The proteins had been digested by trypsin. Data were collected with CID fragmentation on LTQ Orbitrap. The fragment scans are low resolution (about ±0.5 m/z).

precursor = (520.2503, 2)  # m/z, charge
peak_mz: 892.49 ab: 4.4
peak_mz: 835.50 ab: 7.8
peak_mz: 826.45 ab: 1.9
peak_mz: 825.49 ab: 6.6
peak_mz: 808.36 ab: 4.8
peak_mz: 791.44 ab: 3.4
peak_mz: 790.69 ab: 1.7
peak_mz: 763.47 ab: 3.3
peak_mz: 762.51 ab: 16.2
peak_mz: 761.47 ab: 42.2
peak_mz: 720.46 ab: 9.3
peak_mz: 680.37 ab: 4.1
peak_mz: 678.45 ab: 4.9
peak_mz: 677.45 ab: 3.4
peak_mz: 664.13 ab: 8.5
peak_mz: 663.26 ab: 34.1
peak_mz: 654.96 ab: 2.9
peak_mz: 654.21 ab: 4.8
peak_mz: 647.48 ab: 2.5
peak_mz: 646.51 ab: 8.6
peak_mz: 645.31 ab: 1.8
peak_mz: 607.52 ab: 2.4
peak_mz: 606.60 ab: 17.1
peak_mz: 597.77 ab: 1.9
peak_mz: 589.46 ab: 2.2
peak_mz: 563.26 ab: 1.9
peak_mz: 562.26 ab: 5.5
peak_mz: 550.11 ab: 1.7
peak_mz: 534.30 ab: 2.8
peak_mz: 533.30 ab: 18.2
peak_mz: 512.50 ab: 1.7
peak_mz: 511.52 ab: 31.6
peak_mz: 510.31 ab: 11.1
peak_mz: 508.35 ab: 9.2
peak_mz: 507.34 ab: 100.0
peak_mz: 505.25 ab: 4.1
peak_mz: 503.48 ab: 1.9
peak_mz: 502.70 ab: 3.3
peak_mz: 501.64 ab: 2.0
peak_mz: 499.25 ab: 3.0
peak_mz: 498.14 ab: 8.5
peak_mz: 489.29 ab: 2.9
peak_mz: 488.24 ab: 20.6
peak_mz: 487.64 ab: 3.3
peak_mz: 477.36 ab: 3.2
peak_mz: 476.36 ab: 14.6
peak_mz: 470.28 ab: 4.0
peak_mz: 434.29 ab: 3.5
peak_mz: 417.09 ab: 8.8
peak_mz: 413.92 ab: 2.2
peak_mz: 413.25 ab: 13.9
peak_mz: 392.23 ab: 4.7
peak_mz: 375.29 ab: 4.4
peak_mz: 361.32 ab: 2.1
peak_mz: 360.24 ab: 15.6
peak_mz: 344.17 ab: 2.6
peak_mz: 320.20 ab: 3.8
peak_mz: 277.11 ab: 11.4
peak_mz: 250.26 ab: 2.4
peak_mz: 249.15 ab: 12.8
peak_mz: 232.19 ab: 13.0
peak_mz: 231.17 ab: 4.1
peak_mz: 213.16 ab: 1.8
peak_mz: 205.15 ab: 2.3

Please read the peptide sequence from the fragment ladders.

With a charge of 2+, the precursor at m/z 520.2503 amounts to 1038.486 Da as a neutral molecule.

y ions in order from the C-terminus, measured from water plus a proton (19.018):
y2 232.19: +213.17 = a gap consistent with G + R, or N + V
y3 360.24: +128.05 = K/Q
y4 507.34: +147.10 = F
y6 720.46: +213.12 = a gap consistent with G + R, or N + V
y7 835.50: +115.04 = D
y8 892.49: +56.99 = G
From: last y ion; to: whole peptide (MH+); difference: 147.00 = F

b ladder from the N-terminus, baseline proton = 1.007:
b2 205.15: +204.14 = a gap consistent with C + T, or F + G, or G + M(+15.99)
b3 320.20: +115.05 = D
b4 434.29: +114.09 = N
b5 533.30: +99.01 = V
b6 680.37: +147.07 = F
b7 808.36: +127.99 = K/Q
Delta (MH+ - H2O - last b): 213.12 = a gap consistent with G + R, or N + V

That gives FGDNVF(K/Q)[213.17]; these steps do not settle the rest.

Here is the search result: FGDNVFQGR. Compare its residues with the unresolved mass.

213.17: GR, 213.123 by calculation
The peptide's calculated mass is 1038.488 Da.

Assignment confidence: 99%
Peaks accounted for:
m/z 232.19: y2
m/z 360.24: y3
m/z 507.34: y4
m/z 720.46: y6
m/z 835.50: y7
m/z 892.49: y8
m/z 205.15: b2
m/z 320.20: b3
m/z 434.29: b4
m/z 533.30: b5
m/z 680.37: b6
m/z 808.36: b7
m/z 589.46: y5-NH3
m/z 663.26: b6-NH3
m/z 791.44: b7-NH3
m/z 511.52: p-H2O++
m/z 361.32: y3 13C
m/z 508.35: y4 13C
m/z 534.30: b5 13C
m/z 664.13: b6-NH3 13C